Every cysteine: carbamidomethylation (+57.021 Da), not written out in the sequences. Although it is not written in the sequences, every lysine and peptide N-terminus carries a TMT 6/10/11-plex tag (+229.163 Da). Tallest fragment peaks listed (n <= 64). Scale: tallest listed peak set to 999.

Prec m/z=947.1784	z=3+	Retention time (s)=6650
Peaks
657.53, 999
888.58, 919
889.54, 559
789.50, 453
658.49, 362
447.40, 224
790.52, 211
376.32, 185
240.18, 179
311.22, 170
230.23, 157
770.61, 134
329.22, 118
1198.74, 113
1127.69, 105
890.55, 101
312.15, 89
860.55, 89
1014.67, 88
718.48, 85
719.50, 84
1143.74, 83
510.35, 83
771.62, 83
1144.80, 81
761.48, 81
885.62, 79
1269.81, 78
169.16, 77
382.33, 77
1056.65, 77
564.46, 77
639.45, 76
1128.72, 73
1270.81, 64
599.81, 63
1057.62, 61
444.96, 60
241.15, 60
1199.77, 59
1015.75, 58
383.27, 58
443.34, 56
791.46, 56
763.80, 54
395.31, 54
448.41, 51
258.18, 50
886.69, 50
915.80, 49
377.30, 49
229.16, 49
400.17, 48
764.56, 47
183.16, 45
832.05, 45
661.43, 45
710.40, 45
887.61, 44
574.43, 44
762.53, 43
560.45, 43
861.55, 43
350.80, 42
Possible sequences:
1. GGVMSGAVPAAAAQEAVEEDIPIAK [99%]
Modified residues: only the fixed ones
Molecular formula: C118[13C]8H209N29[15N]2O40S
Calculated monoisotopic mass: 2838.5203 Da
Precursor error: -2.4 ppm
Backbone bonds with an ion: 18 of 24
From protein: Large ribosomal subunit protein bL12m (MRPL12, P52815)
Protein positions: 101-125
Taxon: Homo sapiens
Peptide ends: one end was not made by the enzyme
Residues whose order the peaks leave open: G1-V3, P9-A10, Q14-V17
Fragment annotation:
376.32  y1
447.40  y2
560.45  y3
657.53  y4
329.22  y4++
770.61  y5
885.62  y6
1014.67  y7
1143.74  y8
443.34  b3
574.43  b4
661.43  b5
718.48  b6
789.50  b7
888.58  b8
1056.65  b10
1127.69  b11
1198.74  b12
599.81  b12++
1269.81  b13
639.45  y4-H2O
761.48  a7
860.55  a8
377.30  y1 isotope
448.41  y2 isotope
658.49  y4 isotope
771.62  y5 isotope
790.52  b7 isotope
886.69  y6 isotope
889.54  b8 isotope
1015.75  y7 isotope
1057.62  b10 isotope
1128.72  b11 isotope
1199.77  b12 isotope
1270.81  b13 isotope

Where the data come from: The sample material stems from Homo sapiens. Peptides were produced with trypsin as the protease. Data were collected with HCD fragmentation on Orbitrap Fusion. Expect fragment mass errors of up to 0.5 m/z.